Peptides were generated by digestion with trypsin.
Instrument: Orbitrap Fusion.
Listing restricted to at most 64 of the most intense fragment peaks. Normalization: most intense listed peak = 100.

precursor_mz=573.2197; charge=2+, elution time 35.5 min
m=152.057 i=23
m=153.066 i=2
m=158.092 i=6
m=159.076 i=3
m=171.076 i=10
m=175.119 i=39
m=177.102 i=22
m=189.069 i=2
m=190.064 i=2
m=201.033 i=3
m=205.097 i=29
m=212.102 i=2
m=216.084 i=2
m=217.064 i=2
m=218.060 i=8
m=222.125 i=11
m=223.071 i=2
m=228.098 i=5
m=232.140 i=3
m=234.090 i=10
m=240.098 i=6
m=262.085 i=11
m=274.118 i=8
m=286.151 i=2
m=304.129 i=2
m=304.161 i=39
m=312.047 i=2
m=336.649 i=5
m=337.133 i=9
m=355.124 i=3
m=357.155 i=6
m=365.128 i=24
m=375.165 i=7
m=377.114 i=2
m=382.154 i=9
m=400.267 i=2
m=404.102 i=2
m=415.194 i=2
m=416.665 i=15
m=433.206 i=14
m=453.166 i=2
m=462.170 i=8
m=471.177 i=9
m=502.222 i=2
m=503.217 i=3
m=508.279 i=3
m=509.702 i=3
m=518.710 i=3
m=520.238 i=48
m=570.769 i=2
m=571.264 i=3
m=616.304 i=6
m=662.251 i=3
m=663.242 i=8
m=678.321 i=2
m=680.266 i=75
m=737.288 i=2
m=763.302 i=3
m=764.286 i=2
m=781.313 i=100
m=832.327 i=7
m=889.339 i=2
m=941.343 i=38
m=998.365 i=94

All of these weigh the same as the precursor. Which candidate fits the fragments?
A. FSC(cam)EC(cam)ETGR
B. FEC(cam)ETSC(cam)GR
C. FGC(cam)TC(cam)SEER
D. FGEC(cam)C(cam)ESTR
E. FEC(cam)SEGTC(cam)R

(C)

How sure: near certain
Marked peaks: y1-NH3 = 158.092; y1 = 175.119; a2 = 177.102; internal GC(cam)-CO = 190.064; b2 = 205.097; internal GC(cam) = 218.060; internal C(cam)T-CO = 234.090; internal C(cam)T = 262.085; y2-H2O = 286.151; y2 = 304.161; a3 = 337.133; b3 = 365.128; internal C(cam)SE = 377.114; y6-H2O 2+ = 382.154; y3-H2O = 415.194; y3 = 433.206; y7-H2O 2+ = 462.170; y7 2+ = 471.177; y4-H2O = 502.222; y4 = 520.238; y5-H2O = 662.251; y5-NH3 = 663.242; y5 = 680.266; y6-H2O = 763.302; y6-NH3 = 764.286; y6 = 781.313; y7 = 941.343; y8 = 998.365